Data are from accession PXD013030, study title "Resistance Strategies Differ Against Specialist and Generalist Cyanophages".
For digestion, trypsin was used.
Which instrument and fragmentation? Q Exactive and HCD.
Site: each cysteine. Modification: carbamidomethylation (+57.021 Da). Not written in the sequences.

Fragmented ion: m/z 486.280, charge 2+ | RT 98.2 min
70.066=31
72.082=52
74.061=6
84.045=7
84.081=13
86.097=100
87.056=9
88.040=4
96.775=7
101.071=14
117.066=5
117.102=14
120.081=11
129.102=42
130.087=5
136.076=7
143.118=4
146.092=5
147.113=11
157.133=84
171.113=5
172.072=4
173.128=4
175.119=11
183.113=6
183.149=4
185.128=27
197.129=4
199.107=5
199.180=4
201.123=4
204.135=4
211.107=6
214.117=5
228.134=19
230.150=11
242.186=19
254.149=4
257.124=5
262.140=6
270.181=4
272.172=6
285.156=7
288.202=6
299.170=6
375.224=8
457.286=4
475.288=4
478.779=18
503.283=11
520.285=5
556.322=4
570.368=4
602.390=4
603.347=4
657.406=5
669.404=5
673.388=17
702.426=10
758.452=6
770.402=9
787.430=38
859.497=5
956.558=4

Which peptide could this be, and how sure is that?
ALNGIQLDK (prob. 0.99)

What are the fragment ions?
m/z 84.045: Imm-Q-NH3
m/z 84.081: Imm-K-NH3
m/z 86.097: Imm-L/I
m/z 87.056: Imm-N
m/z 88.040: Imm-D
m/z 101.071: Imm-Q
m/z 129.102: y1-H2O
m/z 130.087: y1-NH3
m/z 143.118: internal-GI-CO
m/z 147.113: y1
m/z 157.133: a2
m/z 171.113: internal-GI
m/z 172.072: internal-NG
m/z 185.128: b2
m/z 228.134: internal-LN
m/z 262.140: y2
m/z 285.156: internal-LNG
m/z 299.170: b3
m/z 375.224: y3
m/z 503.283: y4
m/z 673.388: y6
m/z 770.402: y7-NH3
m/z 787.430: y7

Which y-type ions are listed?
y1, y2, y3, y4, y6 and y7.